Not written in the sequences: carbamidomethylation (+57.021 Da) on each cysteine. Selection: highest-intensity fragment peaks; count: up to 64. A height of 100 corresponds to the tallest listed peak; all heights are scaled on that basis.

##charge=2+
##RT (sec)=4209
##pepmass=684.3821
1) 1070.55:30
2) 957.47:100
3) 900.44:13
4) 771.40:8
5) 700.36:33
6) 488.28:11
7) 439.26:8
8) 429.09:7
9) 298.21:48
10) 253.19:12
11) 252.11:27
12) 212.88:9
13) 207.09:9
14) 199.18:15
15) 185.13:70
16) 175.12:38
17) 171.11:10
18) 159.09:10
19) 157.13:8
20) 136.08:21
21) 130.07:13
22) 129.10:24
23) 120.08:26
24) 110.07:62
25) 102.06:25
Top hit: LALIGEAPDIAER (99%)
PTMs: none
Chemical formula: C60H102N16O20
Calculated mass: 1366.7456 Da
Precursor error: +2.9 ppm
Bond coverage: 8 of 12
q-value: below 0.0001
Measured neutral mass: 1366.750 Da
Ion assignments: [(175.12, "y1+"), (488.28, "y4+"), (700.36, "y6+"), (771.40, "y7+"), (900.44, "y8+"), (957.47, "y9+"), (1070.55, "y10+"), (185.13, "b2+"), (298.21, "b3+"), (157.13, "a2+"), (171.11, "internal IG"), (102.06, "imm. E")]

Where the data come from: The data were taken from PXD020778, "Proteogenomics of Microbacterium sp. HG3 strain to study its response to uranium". Taxonomy: Microbacterium sp. Recorded for this sample: strain: HG3. Cleavage enzyme: trypsin. Spectrometer: Q Exactive HF.